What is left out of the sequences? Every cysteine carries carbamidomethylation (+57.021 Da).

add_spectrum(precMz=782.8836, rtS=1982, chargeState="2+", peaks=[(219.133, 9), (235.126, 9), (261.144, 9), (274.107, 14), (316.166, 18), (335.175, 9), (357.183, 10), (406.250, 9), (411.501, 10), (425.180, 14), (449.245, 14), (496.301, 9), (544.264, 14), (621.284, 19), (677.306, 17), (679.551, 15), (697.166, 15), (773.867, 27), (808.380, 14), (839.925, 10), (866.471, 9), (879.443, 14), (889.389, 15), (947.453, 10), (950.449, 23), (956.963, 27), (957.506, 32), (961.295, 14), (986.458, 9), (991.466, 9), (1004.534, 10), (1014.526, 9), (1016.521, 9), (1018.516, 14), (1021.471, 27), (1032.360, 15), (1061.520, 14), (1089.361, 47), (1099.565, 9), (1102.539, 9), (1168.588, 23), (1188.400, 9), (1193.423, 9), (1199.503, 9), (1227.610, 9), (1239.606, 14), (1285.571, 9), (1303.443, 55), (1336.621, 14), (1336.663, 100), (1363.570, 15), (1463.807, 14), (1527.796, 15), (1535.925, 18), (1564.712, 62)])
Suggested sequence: EVPAFAADANGFLDK 0.98
Mods: none; Chemical formula: C71H105N17O23; Monoisotopic mass: 1563.7569 Da; Explained intensity: 29%; Backbone bonds with an ion: 7 of 14; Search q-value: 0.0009; Precursor neutral mass: 1563.753 Da
Interpreted peaks: [(879.443, "y8+"), (950.449, "y9+"), (1021.471, "y10+"), (1168.588, "y11+"), (1239.606, "y12+"), (1336.663, "y13+"), (544.264, "b5+"), (986.458, "b10+"), (1285.571, "b13-H2O+"), (773.867, "precursor-H2O++"), (316.166, "internal PAF")]

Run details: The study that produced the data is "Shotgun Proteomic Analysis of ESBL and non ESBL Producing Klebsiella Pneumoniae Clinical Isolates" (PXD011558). Organism: Klebsiella pneumoniae subsp. pneumoniae KP5-1. The protease used was trypsin. The measurements were made on TripleTOF 5600.